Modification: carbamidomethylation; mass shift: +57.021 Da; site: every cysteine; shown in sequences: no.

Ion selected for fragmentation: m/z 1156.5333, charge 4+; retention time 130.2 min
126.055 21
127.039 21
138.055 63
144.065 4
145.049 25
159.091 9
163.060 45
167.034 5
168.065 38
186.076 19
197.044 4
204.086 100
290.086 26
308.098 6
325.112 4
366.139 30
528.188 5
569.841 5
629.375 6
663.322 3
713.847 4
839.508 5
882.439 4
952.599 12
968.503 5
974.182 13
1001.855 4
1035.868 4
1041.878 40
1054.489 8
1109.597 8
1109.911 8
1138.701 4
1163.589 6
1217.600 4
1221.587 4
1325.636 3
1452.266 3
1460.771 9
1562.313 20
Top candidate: RPYIVPILWLNETGTIGDEKAEMFK, glycosylated (about 1703 Da of glycan, composition uncertain) [high]
Fragment matches: 882.439 [y7], 1054.489 [y9], 1325.636 [y12], 663.322 [y12²⁺], 713.847 [y13²⁺], 629.375 [b5], 839.508 [b7], 952.599 [b8], 569.841 [b9²⁺], 138.055 [HexNAc fragment], 144.065 [HexNAc fragment], 168.065 [HexNAc-2H2O], 186.076 [HexNAc-H2O], 204.086 [HexNAc], 366.139 [HexHexNAc], 528.188 [Hex2HexNAc], 974.182 [Y0³⁺], 1041.878 [Y1³⁺], 1163.589 [Y3³⁺], 1217.600 [Y4³⁺], 1460.771 [Y0²⁺], 1562.313 [Y1²⁺], 159.091 [imm W]

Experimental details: The analysed material came from Mus musculus. Sample details: genotype: wild type; material: lung; extract: integral membrane fraction (carbonate-extracted); time: adult. The digesting enzyme was trypsin.